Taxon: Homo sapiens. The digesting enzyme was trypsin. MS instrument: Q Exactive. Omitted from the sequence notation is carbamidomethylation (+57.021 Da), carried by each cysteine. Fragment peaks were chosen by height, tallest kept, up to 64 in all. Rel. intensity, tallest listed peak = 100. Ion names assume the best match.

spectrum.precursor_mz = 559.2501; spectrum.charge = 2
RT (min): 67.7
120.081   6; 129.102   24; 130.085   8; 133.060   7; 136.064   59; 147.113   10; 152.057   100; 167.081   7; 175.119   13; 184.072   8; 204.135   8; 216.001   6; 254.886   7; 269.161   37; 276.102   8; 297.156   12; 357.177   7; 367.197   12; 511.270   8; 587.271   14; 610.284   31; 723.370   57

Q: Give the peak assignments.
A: [(147.113, "y1 +K"), (204.135, "y2 +G"), (367.197, "y3 +Y"), (610.284, "y5 +DQ"), (723.370, "y6 +L"), (129.102, "y1-H2O"), (130.085, "y1-NH3"), (184.072, "b2-H3PO4"), (297.156, "b3-H3PO4"), (357.177, "int(LDQ)")]

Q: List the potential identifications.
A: NS[Phospho]ILDQYGK
Probability: 99%

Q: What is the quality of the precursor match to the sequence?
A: Calculated m/z: 559.2499; error: +0.4 ppm.